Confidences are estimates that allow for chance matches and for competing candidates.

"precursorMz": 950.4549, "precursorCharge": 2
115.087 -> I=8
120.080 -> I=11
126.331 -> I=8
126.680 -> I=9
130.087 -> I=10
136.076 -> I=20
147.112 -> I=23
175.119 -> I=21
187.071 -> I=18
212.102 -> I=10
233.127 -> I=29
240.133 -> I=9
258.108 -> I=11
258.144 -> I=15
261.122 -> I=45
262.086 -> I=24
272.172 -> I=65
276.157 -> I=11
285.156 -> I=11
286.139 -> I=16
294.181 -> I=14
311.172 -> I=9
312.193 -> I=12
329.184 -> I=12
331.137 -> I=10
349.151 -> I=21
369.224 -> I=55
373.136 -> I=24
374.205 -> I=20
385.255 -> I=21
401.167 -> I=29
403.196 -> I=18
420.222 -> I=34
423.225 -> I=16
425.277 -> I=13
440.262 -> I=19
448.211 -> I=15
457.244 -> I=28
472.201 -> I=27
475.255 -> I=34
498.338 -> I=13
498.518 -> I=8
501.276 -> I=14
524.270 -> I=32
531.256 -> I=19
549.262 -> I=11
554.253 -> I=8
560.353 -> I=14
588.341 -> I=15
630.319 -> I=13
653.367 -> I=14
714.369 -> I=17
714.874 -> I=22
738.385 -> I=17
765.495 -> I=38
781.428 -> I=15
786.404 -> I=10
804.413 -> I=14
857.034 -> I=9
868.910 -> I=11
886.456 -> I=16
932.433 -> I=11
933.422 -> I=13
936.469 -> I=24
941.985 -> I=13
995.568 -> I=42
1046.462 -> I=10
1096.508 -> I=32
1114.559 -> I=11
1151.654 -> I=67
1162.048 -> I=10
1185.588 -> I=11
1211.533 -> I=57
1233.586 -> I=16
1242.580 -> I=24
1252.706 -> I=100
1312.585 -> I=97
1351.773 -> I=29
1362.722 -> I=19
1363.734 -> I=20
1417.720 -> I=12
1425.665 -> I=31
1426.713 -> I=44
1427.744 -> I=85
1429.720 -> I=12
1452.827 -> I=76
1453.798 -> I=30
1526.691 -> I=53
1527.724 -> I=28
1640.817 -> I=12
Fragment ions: y(1) +K = 147.112, y(2) +E = 276.157, y(3) +F = 423.225, y(4) +T = 524.270, y(8) = 936.469, y(9) +C[Carbamidomethyl] = 1096.508, y(10) +N[Deamidated] = 1211.533, y(11) +T = 1312.585, y(12) +I = 1425.665, y(13) +T = 1526.691, b(2) +YP = 261.122, b(3) +L = 374.205, b(4) +T = 475.255, b(5) +I = 588.341, b(7) +TN[Deamidated] = 804.413, y(1)-NH3 = 130.087, y(2)-H2O = 258.144, b(4)-H2O = 457.244, b(7)-H2O = 786.404, a(2) = 233.127, int(PLT-H2O) = 294.181, int(QVT-H2O) = 311.172, int(PLT) = 312.193, int(QVT) = 329.184, int(PLTI) = 425.277, immonium F = 120.080, immonium Y = 136.076
Match: YPLTITN[Deamidated]C[Carbamidomethyl]GQQVTFEK
Confidence in the match: very strong
Modified residues: deamidation on N7 and carbamidomethylation on C8 | Chemical formula: C84H130N20O28S | Error: -6.9 ppm | Explained intensity: 32% | Backbone bonds with an ion: 11 of 15 | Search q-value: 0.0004 | Measured neutral mass: 1898.895 Da | Residues the ladder does not order: Y1-P2, G9-V12

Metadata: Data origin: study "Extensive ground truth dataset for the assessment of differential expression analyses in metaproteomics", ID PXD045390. Digested with trypsin. Precursors were fragmented using HCD; instrument: Orbitrap Exploris 480.